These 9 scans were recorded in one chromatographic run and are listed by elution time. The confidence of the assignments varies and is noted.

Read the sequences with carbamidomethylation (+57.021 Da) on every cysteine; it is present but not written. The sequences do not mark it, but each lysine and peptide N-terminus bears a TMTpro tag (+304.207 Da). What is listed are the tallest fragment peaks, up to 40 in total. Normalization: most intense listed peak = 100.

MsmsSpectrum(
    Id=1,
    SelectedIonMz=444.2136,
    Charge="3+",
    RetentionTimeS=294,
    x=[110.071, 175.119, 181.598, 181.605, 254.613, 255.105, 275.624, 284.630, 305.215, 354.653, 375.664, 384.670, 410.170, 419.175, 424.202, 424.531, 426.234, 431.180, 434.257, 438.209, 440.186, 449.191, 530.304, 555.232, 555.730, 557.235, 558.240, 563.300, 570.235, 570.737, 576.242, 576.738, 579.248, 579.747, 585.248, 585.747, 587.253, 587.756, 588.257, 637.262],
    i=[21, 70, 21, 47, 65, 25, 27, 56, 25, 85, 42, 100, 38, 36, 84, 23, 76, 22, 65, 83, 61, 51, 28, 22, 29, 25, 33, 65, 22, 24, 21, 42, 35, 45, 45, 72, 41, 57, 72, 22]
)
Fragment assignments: 175.119 -> y1, 305.215 -> cleaved tag, 375.664 -> y7-H2O 2+, 384.670 -> y7 2+, 434.257 -> b1, 438.209 -> parent-H2O 3+, 440.186 -> y8-H2O 2+, 449.191 -> y8 2+, 530.304 -> y5, 563.300 -> b2
Putative IDs:
- EEAEAQGVR + a calcium ion in place of two protons (+37.947 Da) (site open) [90%]

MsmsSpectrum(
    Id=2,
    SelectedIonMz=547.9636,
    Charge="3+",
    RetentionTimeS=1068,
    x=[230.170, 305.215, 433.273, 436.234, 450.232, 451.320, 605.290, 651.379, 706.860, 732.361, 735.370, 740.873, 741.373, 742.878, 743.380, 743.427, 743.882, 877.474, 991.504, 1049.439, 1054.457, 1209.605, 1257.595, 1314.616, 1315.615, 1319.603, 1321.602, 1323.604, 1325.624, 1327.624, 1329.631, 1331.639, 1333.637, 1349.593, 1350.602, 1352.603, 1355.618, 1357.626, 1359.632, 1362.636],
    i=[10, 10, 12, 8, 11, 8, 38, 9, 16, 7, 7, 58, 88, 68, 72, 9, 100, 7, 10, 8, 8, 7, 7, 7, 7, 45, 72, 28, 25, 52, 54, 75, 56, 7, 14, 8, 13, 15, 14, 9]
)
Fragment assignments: 305.215 -> cleaved tag, 433.273 -> b1, 451.320 -> y1, 651.379 -> b3, 743.427 -> y3, 991.504 -> y5, 1209.605 -> y7
Putative IDs:
- QFAPEYEK plus a sodium ion in place of a proton (+21.982 Da), site not determined [25%]
- another sequence or form [75%]

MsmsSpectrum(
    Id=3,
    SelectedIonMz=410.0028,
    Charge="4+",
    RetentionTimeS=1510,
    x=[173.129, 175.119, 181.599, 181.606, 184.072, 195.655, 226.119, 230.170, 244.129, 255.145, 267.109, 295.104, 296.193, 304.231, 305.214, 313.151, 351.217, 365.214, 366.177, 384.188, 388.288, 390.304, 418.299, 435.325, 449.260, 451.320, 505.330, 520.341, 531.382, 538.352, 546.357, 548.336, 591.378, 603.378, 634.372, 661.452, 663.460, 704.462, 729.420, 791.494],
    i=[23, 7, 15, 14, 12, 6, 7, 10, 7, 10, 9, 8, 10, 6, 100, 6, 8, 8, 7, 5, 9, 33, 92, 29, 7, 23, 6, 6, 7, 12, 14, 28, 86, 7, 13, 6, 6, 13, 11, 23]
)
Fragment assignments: 226.119 -> SGV-H2O internal, 244.129 -> SGV internal, 296.193 -> y3 2+, 305.214 -> cleaved tag, 390.304 -> a1, 418.299 -> b1, 451.320 -> y1, 520.341 -> y2, 546.357 -> b2, 591.378 -> y3, 603.378 -> b3, 704.462 -> y4, 729.420 -> b5-H2O, 791.494 -> y5
Putative IDs:
- LQGSGVSLAS(-h2o)K [80%]
- another sequence or form [20%]

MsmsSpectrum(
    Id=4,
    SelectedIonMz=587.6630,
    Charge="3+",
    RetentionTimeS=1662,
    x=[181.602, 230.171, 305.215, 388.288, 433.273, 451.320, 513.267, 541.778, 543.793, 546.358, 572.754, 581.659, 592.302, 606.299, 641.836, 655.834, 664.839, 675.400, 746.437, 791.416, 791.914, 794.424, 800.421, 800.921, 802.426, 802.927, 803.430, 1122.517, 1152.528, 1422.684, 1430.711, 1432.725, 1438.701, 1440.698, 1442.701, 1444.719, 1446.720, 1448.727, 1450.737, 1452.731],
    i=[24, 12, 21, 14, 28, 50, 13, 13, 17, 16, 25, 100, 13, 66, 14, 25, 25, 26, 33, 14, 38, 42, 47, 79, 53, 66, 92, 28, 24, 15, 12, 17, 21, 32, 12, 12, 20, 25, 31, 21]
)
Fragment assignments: none made
Putative IDs: unknown

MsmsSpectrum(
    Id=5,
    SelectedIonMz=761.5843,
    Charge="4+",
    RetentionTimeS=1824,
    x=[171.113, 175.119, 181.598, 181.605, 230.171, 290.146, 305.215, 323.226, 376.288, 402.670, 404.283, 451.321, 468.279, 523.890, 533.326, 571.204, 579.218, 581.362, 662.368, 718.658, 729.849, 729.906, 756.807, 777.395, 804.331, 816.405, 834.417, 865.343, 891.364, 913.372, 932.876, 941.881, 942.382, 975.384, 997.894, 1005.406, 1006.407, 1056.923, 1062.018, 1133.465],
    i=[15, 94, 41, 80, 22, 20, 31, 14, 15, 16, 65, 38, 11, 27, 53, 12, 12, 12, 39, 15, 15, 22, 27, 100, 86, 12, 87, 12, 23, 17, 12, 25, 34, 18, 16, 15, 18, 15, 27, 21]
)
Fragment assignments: 175.119 -> y1, 290.146 -> y2, 305.215 -> cleaved tag, 376.288 -> a1, 402.670 -> y6 2+, 404.283 -> b1, 533.326 -> b2, 579.218 -> y4, 662.368 -> b3, 756.807 -> y12 2+, 777.395 -> b4, 804.331 -> y6, 816.405 -> b5-H2O, 834.417 -> b5, 891.364 -> y7, 913.372 -> y15 2+, 932.876 -> y16-H2O 2+, 941.881 -> y16 2+, 942.382 -> y16 2+ iso1, 997.894 -> y17-NH3 2+, 1005.406 -> y8, 1006.407 -> y17 2+, 1056.923 -> y18 2+, 1133.465 -> y9
Putative IDs:
- VEEDGPTEGPTDILDQNSPQCEDR + a calcium ion in place of two protons (+37.947 Da) (site open) [90%]

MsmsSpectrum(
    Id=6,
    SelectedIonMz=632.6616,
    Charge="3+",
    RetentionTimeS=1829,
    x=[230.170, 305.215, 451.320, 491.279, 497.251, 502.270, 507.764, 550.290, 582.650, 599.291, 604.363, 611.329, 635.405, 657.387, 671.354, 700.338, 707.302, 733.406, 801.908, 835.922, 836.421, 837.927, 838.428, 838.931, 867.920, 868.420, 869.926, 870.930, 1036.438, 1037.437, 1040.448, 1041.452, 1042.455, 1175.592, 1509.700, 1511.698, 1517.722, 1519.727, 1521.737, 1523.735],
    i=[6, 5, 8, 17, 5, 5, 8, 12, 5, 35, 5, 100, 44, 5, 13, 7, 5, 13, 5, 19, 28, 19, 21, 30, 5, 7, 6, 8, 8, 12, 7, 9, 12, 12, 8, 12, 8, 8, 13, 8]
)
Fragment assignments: 305.215 -> cleaved tag, 451.320 -> y1, 491.279 -> b2, 604.363 -> b3, 611.329 -> parent-CH4SO 3+, 635.405 -> y3, 733.406 -> b4
Putative IDs:
- ADIEM(ox)PFDPSK and a sodium ion in place of a proton (+21.982 Da), position not fixed by the fragments [85%]
- another sequence or form [15%]

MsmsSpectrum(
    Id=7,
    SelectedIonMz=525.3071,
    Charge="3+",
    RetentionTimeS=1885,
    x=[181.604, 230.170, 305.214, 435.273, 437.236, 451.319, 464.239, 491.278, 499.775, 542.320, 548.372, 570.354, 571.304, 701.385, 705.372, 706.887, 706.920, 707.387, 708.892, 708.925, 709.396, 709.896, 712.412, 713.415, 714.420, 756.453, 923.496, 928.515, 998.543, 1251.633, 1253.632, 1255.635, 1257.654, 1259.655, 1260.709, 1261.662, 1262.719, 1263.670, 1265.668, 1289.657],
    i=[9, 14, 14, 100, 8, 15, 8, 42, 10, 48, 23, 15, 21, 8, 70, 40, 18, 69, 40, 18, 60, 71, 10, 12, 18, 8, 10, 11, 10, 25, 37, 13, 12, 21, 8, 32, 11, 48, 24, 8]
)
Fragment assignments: none made
Putative IDs: no reliable match

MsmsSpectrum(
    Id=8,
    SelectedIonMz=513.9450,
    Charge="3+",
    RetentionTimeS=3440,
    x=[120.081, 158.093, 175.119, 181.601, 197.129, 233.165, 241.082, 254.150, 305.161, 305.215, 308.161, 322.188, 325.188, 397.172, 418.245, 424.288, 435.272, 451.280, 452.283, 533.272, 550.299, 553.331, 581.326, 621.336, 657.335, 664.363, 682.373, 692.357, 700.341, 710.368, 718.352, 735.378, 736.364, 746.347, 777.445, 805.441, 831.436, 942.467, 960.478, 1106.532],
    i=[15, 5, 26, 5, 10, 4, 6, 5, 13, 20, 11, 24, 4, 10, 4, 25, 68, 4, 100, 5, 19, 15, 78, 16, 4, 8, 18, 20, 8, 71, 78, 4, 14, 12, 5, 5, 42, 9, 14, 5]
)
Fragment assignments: none made
Putative IDs: no confident match

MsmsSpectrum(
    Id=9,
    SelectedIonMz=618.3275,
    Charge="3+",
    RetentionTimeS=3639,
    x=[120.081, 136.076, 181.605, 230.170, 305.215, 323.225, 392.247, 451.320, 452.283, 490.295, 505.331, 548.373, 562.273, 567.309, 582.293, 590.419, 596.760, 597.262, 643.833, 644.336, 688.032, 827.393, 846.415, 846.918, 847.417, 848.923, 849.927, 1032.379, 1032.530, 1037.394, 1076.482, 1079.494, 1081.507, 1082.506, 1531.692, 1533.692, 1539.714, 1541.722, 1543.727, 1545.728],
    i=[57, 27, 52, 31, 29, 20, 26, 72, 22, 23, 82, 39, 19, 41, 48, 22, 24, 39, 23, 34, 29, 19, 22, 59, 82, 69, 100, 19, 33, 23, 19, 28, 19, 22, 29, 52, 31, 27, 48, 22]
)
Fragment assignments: 120.081 -> imm. F, 305.215 -> cleaved tag, 451.320 -> y1, 452.283 -> b1, 548.373 -> y2, 567.309 -> b2, 643.833 -> y8 2+, 644.336 -> y8 2+ iso1, 827.393 -> b4
Putative IDs:
- FDMELDDLPK and a sodium ion in place of a proton (+21.982 Da), position not fixed by the fragments [90%]

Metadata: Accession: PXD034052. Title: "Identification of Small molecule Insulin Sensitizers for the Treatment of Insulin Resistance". Organism(s): Mus musculus. Sample details: multiplex: pooled TMTpro-16plex channels of mixed experimental conditions. The digesting enzyme was trypsin. Fragment spectra were generated by HCD and measured on Orbitrap Eclipse.